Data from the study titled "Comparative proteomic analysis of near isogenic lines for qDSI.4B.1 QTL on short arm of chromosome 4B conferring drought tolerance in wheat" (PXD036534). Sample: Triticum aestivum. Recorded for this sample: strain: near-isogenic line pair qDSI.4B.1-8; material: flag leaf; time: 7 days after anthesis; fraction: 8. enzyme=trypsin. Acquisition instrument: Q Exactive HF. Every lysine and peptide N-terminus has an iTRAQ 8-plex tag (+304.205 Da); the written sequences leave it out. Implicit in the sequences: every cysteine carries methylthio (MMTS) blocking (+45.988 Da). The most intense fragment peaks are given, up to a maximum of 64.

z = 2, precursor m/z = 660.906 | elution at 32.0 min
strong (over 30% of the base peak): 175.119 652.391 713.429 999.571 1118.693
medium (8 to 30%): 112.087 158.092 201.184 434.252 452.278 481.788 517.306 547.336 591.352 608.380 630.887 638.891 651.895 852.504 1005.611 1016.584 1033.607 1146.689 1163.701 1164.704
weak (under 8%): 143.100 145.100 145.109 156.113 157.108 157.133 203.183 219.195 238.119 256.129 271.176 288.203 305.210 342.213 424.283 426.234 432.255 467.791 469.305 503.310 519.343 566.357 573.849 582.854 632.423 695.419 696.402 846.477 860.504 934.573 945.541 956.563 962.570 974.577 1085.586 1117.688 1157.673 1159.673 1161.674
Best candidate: FRPGTVALR [0.99]
Formula: C53[13C]7H101N18[15N]O14; Monoisotopic mass: 1319.7981 Da; Matched intensity: 69%; Bond coverage: 6 of 8; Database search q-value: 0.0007; Observed mass: 1319.797 Da; Order not shown by the fragments: P3-T5
Fragment annotation: immonium R-NH3 (112.087) | y1-H2O (157.108) | y1-NH3 (158.092) | y1 (175.119) | internal PGT-H2O (238.119) | internal PGT (256.129) | y2-NH3 (271.176) | y2 (288.203) | tag ion (305.210) | y3-NH3 (342.213) | a1 (424.283) | internal PGTVA (426.234) | b5²⁺ (432.255) | b1 (452.278) | b6²⁺ (481.788) | b7²⁺ (517.306) | b8²⁺ (573.849) | b2-NH3 (591.352) | b2 (608.380) | parent-H2O²⁺ (651.895) | parent-NH3²⁺ (652.391) | y7-H2O (695.419) | y7-NH3 (696.402) | y7 (713.429) | b5-NH3 (846.477) | y8-NH3 (852.504) | a6 (934.573) | b6-NH3 (945.541) | b6 (962.570) | a7 (1005.611) | b7-NH3 (1016.584) | b7 (1033.607) | a8 (1118.693) | b8 (1146.689)